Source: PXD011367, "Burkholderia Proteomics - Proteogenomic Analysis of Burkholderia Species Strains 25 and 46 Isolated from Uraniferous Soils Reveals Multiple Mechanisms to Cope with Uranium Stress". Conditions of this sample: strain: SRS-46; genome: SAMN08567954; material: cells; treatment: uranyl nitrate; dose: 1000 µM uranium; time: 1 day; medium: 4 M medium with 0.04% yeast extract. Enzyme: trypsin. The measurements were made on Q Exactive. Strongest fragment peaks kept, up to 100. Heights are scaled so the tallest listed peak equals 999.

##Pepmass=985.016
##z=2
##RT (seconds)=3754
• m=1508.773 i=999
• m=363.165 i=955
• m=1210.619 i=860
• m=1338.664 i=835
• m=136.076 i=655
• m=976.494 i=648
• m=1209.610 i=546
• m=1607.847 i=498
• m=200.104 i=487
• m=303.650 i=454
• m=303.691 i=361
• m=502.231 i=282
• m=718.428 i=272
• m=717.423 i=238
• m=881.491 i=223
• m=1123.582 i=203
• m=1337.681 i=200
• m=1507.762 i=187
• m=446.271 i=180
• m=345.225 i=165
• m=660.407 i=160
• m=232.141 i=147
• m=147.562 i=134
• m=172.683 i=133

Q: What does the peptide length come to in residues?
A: The peptide is 18 residues long.

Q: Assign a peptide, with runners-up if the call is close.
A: QAYVGLDSDRFGTLTLGR (99%)

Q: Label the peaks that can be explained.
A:
mz,ion
136.076,immonium Y
200.104,b2
232.141,y2
345.225,y3
363.165,b3
446.271,y4
502.231,b5-NH3
660.407,y6
717.423,y7
976.494,parent-NH3^2
1337.681,y12

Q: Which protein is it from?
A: Porin (NCTC10661_03088, A0AAE8NFB8, Burkholderia cepacia), residues 99 to 116 (not unique: other genes encoding it, 4).

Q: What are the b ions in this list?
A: b2 and b3.